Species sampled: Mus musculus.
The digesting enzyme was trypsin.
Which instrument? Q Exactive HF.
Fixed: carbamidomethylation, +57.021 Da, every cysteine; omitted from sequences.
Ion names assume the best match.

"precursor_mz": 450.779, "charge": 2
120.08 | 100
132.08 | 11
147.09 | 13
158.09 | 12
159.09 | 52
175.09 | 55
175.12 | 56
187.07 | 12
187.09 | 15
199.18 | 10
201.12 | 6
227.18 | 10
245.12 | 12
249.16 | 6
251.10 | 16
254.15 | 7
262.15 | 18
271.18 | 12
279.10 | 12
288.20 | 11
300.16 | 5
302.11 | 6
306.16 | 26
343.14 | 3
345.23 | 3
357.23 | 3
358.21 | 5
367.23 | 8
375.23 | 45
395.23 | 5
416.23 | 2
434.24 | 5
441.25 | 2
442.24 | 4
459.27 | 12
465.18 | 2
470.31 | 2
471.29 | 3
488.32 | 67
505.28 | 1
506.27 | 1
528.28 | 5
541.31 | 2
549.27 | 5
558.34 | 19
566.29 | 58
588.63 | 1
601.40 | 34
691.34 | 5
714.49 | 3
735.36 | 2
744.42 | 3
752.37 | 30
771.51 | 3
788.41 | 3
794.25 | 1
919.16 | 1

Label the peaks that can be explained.
  158.09 y1-NH3+
  175.12 y1+
  187.07 b2+
  245.12 y2-NH3+
  262.15 y2+
  300.16 b3+
  357.23 y3-H2O+
  358.21 y3-NH3+
  375.23 y3+
  395.23 b4-H2O+
  470.31 y4-H2O+
  471.29 y4-NH3+
  488.32 y4+
  601.40 y5+
  714.49 y6+
  771.51 y7+

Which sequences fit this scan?
EGLLLLSR (0.99)

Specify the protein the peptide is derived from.
Inter-alpha-trypsin inhibitor heavy chain H4 (ITIH4, Q3T052, Bos taurus), residues 818 to 825.

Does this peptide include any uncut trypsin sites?
No.

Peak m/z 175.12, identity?
Ion: y1+. m/z: 175.12. Corresponds to the last residue (R), charge 1+.

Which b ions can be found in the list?
b2 and b3.